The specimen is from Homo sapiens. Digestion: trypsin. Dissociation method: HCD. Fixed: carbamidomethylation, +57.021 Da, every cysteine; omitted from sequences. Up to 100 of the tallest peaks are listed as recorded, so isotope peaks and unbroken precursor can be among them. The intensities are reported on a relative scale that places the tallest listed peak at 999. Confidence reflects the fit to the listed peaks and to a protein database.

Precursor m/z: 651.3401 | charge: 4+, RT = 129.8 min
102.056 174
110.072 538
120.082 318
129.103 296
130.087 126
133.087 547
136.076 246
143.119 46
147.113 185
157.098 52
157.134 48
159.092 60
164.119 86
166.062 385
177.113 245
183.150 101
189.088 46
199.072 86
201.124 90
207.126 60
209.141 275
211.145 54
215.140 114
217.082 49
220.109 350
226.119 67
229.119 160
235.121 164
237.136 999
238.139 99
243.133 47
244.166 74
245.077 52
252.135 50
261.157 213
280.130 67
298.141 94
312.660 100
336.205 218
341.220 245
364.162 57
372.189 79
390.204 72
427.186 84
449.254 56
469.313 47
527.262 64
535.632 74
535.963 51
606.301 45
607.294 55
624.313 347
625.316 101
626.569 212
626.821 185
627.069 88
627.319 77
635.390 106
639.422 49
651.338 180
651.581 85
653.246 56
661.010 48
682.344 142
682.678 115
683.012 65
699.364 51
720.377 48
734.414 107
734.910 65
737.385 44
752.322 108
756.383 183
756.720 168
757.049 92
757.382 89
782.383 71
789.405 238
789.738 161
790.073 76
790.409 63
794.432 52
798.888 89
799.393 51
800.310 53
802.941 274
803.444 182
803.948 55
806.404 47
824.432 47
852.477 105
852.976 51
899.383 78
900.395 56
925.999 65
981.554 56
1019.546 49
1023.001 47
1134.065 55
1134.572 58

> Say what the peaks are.
* 147.113 = y1 +K
* 261.157 = y2 +N
* 390.204 = y3 +E
* 527.262 = y4 +H
* 624.313 = y5 +P
* 312.660 = y5²⁺
* 737.385 = y6 +L
* 824.432 = y7 +S
* 734.414 = y12²⁺
* 802.941 = y13²⁺ +H
* 535.632 = y13³⁺
* 852.477 = y14²⁺ +V
* 925.999 = y15²⁺ +F
* 1134.065 = y19²⁺
* 756.383 = y19³⁺
* 789.405 = y20³⁺ +V
* 626.569 = y21⁴⁺ +H
* 237.136 = b2 +VH
* 336.205 = b3 +V
* 752.322 = b7
* 899.383 = b8 +F
* 129.103 = y1-H2O
* 130.087 = y1-NH3
* 372.189 = y3-H2O
* 606.301 = y5-H2O
* 607.294 = y5-NH3
* 720.377 = y6-NH3
* 794.432 = y13-NH3²⁺
* 209.141 = a2
* 651.338 = p⁴⁺
* 157.098 = int. VG
* 183.150 = int. LP-CO
* 201.124 = int. SL
* 207.126 = int. PH-CO
* 211.145 = int. LP
* 217.082 = int. DE-CO
* 235.121 = int. PH
* 245.077 = int. DE
* 364.162 = int. PHE
* 102.056 = Imm-E
* 110.072 = Imm-H
* 120.082 = Imm-F
* 238.139 = b2 13C
* 535.963 = y13³⁺ 13C
* 625.316 = y5 13C
* 626.821 = y21⁴⁺ 13C
* 627.069 = y21⁴⁺ 13C2
* 627.319 = y21⁴⁺ 13C3
* 734.910 = y12²⁺ 13C
* 756.720 = y19³⁺ 13C
* 757.049 = y19³⁺ 13C2
* 757.382 = y19³⁺ 13C3
* 789.738 = y20³⁺ 13C
* 790.073 = y20³⁺ 13C2
* 790.409 = y20³⁺ 13C3
* 803.444 = y13²⁺ 13C
* 803.948 = y13²⁺ 13C2
* 852.976 = y14²⁺ 13C
* 900.395 = b8 13C
* 1134.572 = y19²⁺ 13C

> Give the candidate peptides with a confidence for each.
VHVGDEDFVHLRVFQSLPHENK [99%]